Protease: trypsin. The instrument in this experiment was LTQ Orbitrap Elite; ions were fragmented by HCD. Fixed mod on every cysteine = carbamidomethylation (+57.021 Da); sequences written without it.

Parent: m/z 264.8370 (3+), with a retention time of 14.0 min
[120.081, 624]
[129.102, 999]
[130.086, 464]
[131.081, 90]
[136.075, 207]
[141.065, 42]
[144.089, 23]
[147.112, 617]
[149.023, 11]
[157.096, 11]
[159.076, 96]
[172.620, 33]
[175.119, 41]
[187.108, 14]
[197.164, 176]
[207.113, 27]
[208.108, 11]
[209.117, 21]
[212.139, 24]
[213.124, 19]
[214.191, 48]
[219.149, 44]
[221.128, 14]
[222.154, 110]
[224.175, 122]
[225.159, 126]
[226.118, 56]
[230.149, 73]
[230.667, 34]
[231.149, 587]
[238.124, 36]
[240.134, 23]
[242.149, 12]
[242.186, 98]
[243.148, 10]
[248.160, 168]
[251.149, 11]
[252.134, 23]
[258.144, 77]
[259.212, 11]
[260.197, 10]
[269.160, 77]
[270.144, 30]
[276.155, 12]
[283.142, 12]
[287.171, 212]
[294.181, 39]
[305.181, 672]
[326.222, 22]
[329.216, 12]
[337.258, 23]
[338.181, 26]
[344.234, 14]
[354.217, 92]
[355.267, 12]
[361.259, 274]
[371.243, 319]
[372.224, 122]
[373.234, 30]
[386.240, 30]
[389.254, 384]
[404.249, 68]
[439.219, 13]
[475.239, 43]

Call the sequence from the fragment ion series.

Neutral precursor mass: 791.489 Da, from m/z 264.8370 at charge 3+.

y ladder from the C-terminus, baseline water + proton = 19.018:
y1 147.112: +128.094 = K
y2 248.160: +101.048 = T
y3 305.181: +57.021 = G
y4 404.249: +99.068 = V
How far from the last y ion to MH+? 388.25 = residues left unassigned

b series from the N-terminal end, starting value H+ (1.007):
b2 242.186: +241.179 = a gap (could be K + L/I, in either order)
b3 389.254: +147.068 = F

From these steps alone: [241.179 Da]FVGTK.

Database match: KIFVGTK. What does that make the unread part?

- KI: calculated 241.179, observed 241.179
Its calculated mass is 791.491 Da, and the precursor gives 791.489.

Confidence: secure
Interpreted peaks:
129.102,y1-H2O
305.181,y3
120.081,F immonium
147.112,y1
130.086,y1-NH3
389.254,b3
371.243,b3-H2O
361.259,a3
287.171,y3-H2O
248.160,y2
225.159,b2-NH3
224.175,b2-H2O
372.224,b3-NH3
242.186,b2
159.076,internal GT
131.081,internal GT-CO
258.144,internal VGT
230.149,y2-H2O
404.249,y4
214.191,a2
141.065,internal GT-H2O
386.240,y4-H2O
144.089,y3-H2O(2+)
240.134,internal VGT-H2O
157.096,internal VG